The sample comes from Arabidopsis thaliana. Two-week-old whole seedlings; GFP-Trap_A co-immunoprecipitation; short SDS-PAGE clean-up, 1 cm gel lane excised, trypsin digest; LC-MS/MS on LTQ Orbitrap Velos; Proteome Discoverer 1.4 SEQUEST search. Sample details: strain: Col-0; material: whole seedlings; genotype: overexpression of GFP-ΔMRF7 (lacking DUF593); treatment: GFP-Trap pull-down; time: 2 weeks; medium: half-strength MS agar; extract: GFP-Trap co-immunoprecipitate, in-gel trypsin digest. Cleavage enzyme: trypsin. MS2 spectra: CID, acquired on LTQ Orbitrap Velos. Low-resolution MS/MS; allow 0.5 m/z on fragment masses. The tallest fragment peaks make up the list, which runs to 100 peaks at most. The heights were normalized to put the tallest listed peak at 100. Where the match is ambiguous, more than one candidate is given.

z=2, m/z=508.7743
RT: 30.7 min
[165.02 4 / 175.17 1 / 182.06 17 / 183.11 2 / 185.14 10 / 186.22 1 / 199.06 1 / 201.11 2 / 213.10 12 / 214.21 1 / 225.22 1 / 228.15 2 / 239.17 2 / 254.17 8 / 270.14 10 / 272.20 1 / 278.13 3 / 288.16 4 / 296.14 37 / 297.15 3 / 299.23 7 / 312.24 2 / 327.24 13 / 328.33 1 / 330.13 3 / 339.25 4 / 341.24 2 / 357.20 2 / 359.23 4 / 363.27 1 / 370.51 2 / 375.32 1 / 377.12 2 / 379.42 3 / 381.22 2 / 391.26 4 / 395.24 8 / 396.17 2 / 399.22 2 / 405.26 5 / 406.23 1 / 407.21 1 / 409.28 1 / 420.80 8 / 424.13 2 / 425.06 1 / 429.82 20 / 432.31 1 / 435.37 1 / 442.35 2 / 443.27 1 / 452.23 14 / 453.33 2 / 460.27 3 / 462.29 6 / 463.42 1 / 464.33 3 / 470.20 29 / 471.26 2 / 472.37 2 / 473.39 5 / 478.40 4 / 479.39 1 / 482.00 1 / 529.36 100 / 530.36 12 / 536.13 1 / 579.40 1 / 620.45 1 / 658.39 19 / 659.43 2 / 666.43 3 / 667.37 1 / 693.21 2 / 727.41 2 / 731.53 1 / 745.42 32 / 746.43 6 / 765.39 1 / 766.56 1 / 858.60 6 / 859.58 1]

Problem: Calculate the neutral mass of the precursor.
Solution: M = (m/z − 1.00728) × 2 = 1015.534 Da.

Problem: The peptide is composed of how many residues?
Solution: A total of 10 residues.

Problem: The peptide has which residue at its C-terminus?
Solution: Residue: arginine (R).

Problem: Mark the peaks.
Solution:
* 254.17 = b3-H2O
* 270.14 = y2-H2O
* 288.16 = y2
* 341.24 = b4-H2O
* 359.23 = b4
* 429.82 = y8++
* 460.27 = a5
* 470.20 = b5-H2O
* 471.26 = b5-H2O isotope
* 473.39 = y9++
* 529.36 = y5
* 530.36 = y5 isotope
* 658.39 = y6
* 659.43 = y6 isotope
* 727.41 = y7-H2O
* 745.42 = y7
* 746.43 = y7 isotope
* 858.60 = y8
* 859.58 = y8 isotope

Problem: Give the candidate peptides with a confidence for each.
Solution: ASLSEPGSIR, high, 99%

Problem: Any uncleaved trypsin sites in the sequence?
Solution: No site was missed.

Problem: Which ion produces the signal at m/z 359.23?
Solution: At m/z 359.23: b4, corresponding to the first 4 residues (ASLS), charge 1+.

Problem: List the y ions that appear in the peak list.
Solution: y2, y5, y6, y7, y8 and y9.